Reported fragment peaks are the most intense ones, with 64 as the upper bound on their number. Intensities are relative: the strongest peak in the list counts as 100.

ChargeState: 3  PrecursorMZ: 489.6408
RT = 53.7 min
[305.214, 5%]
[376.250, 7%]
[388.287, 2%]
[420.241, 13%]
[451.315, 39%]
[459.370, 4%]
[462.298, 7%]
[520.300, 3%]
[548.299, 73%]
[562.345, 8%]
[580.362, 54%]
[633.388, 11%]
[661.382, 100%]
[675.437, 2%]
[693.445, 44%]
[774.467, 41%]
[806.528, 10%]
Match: (+304.21)-DQLLLEK(+304.21)
Probability correct: 0.65
Runners-up: (+304.21)-DQILLEK(+304.21), 0.35
These differ only by I and L, which have the same mass.
Measured neutral mass: 1465.901 Da
Annotated peaks for the leading candidate: whole tag (305.21), b(1) (420.24), y(1) (451.32), a(2) (520.30), b(2) (548.30), y(2)-H2O (562.35), y(2) (580.36), a(3) (633.39), b(3) (661.38), y(3)-H2O (675.44), y(3) (693.45), b(4) (774.47), y(4) (806.53)

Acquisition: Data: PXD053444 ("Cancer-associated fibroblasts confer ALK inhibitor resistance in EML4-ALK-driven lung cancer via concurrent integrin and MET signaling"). This one is from Homo sapiens. Experimental condition: run type: fraction series; extract: whole proteome (no phospho-enrichment); tmt channels: vehicle (DMSO) or ALK inhibitor (AL1), monoculture or coculture with fibroblasts, 4 replicates each; fraction: 14. The digesting enzyme was trypsin. Source instrument: Q Exactive.